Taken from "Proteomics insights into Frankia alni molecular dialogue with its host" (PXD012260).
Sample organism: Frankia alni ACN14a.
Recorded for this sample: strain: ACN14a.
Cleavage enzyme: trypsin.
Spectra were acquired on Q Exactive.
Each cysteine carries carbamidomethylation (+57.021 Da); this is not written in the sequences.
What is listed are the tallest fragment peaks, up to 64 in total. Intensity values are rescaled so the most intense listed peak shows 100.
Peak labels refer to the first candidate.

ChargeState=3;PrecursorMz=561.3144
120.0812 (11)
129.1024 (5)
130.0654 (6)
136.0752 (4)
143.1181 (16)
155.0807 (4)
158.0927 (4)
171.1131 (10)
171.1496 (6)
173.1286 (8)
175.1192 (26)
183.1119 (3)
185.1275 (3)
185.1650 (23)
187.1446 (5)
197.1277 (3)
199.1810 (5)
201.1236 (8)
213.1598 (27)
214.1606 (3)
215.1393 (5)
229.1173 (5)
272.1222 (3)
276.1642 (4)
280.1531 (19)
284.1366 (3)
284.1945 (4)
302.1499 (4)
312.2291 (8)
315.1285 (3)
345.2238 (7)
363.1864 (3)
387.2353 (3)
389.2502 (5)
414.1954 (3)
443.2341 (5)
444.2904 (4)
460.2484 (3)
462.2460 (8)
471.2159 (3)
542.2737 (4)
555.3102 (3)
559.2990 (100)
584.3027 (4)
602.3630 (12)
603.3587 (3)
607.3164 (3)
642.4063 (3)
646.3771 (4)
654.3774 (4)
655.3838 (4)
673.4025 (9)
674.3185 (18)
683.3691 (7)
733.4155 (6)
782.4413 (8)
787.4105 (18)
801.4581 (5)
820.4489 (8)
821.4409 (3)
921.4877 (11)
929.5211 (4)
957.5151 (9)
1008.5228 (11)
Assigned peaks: 175.1192 is y1 +R; 276.1642 is y2 +T; 462.2460 is y3 +W; 559.2990 is y4 +P; 280.1531 is y4++; 787.4105 is y6 +LD; 957.5151 is y8 +GL; 213.1598 is b2 +VL; 312.2291 is b3 +V; 654.3774 is b7; 782.4413 is b9 +AG; 158.0927 is y1-NH3; 542.2737 is y4-NH3; 185.1650 is a2; 555.3102 is parent-H2O+++; 143.1181 is internal-GL-CO; 171.1131 is internal-GL; 201.1236 is internal-LD-CO; 229.1173 is internal-LD; 272.1222 is internal-VGD; 284.1945 is internal-GLL; 315.1285 is internal-GDAA; 214.1606 is b2 isotope
Proposed peptides:
- VLVVGDAAGLLDPWTR, probability 99%
Formula: C77H124N20O22
Precursor error: +0.9 ppm
Explained intensity: 58%
Backbone bonds with an ion: 10 of 15
Taxon: Frankia alni